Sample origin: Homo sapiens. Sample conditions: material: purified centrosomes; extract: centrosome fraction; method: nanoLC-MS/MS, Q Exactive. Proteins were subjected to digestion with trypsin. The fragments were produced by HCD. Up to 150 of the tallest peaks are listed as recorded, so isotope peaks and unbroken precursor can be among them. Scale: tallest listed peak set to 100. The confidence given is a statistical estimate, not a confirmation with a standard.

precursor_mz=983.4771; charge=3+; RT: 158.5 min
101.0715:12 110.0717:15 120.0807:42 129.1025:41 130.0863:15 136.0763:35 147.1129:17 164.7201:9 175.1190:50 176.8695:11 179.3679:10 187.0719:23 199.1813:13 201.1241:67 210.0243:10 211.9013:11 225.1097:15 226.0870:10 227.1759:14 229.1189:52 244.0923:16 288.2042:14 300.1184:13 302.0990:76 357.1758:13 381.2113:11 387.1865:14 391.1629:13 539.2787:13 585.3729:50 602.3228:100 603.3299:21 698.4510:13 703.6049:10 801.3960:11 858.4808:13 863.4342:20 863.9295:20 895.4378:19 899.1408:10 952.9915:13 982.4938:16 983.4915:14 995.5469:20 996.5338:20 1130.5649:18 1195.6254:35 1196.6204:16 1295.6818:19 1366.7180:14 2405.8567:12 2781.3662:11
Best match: GEDLQFDQLISSM[Oxidation]SSVAEHC[Carbamidomethyl]LPSLLR (0.90)
PTMs: oxidation on M13 and carbamidomethylation on C20
Molecular formula: C125H202N34O44S2
Calculated monoisotopic mass: 2947.4056 Da
Explained intensity: 42%
From protein: Protein furry homolog-like (FRYL, O94915)
Ion assignments: 101.0715: imm Q, 110.0717: imm H, 120.0807: imm F, 175.1190: y1, 187.0719: b2, 288.2042: y2, 302.0990: b3, 357.1758: int(DLQ), 387.1865: int(SVAE), 391.1629: int(QFD), 585.3729: y5, 698.4510: y6, 858.4808: y7, 863.4342: y16-CH4SO++, 863.9295: y16-CH4SO++ iso1, 895.4378: y16++, 995.5469: y8, 1195.6254: y10, 1196.6204: y10 iso1